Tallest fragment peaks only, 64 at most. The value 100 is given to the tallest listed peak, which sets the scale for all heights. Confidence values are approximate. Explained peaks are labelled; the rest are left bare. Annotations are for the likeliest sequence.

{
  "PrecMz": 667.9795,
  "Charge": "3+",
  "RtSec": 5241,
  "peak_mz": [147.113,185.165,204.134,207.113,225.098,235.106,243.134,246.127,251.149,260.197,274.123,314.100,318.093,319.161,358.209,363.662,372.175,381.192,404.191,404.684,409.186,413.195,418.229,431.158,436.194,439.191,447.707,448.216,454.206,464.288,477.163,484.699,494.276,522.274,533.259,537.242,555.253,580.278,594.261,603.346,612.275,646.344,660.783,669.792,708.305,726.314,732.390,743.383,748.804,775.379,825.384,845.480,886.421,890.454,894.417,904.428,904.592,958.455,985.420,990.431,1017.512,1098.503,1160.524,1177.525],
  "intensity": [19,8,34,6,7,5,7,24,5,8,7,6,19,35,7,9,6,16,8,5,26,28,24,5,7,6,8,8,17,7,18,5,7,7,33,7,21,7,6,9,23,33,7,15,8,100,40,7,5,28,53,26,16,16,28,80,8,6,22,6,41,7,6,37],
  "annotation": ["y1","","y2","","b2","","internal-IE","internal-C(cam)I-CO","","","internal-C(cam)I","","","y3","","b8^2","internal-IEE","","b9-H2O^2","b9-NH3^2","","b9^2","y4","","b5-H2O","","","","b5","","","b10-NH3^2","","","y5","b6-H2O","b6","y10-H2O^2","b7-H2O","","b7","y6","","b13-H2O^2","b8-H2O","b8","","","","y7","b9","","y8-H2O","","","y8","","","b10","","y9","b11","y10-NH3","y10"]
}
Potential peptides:
1. HSASATGNVC(cam)IEEIDVDGK: near certain
PTMs: carbamidomethylation on C10; Mass error: +2.9 ppm; Share of listed intensity explained: 70%; Cleavages seen: 15 of 18; Protein: Lamin-B1 (LMNB1, P20700)

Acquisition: The sample under study is from Homo sapiens. Recorded for this sample: material: peripheral blood mononuclear cell nuclear extract; treatment: none (nuclear proteome); extract: nuclear extract, FASP digest; method: label-free, SAX fractionation; fraction: SAX pH 5. Spectra were acquired by HCD fragmentation.